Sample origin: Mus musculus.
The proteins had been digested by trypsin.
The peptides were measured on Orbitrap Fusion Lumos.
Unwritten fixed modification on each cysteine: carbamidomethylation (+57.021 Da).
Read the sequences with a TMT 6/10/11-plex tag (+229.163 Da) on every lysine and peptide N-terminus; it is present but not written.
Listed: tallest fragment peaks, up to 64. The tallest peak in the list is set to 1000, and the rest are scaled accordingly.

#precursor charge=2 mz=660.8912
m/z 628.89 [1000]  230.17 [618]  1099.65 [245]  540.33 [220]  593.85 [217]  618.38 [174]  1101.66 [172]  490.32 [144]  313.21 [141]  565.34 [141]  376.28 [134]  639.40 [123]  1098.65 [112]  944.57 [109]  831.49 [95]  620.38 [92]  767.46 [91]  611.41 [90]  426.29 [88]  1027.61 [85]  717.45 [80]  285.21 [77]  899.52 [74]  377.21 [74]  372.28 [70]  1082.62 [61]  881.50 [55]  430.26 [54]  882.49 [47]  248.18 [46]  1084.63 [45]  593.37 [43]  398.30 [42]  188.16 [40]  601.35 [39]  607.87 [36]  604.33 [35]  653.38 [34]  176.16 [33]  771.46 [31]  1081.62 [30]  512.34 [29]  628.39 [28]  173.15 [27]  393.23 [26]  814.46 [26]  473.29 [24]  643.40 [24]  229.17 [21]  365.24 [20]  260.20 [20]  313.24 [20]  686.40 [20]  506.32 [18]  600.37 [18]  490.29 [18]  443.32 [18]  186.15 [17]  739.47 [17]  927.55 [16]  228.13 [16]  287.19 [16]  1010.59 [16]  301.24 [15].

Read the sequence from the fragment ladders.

The precursor's neutral mass is 1319.768 Da, given m/z 660.8912 and charge 2+.

In the y series, reading runs from the C-terminus and begins at water plus a proton (19.018):
y1 376.28: +357.26 = K(+229.16)
y2 490.32: +114.04 = N
y3 618.38: +128.06 = Q
y4 717.45: +99.07 = V
y5 831.49: +114.04 = N
y6 944.57: +113.08 = L/I
MH+ exceeds the last y ion by 376.21, corresponding to M(+15.99) with the terminal +229.16

b ions in order from the N-terminus, measured from a proton (1.007):
b1 377.21: +376.20 = M(+15.99) with the terminal +229.16
b2 490.29: +113.08 = L/I
b3 604.33: +114.04 = N

Answer: the peptide is M(+15.99)LNVQNK, with calculated mass 1319.764 Da. These steps cannot tell L from I.

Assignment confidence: 0.99
Fragment assignments: 230.17: cleaved tag, 376.28: y1, 377.21: b1, 426.29: b2-CH4SO, 473.29: y2-NH3, 490.29: b2, 490.32: y2, 540.33: b3-CH4SO, 600.37: y3-H2O, 601.35: y3-NH3, 604.33: b3, 618.38: y3, 628.89: parent-CH4SO^2, 639.40: b4-CH4SO, 717.45: y4, 767.46: b5-CH4SO, 814.46: y5-NH3, 831.49: y5, 881.50: b6-CH4SO, 927.55: y6-NH3, 944.57: y6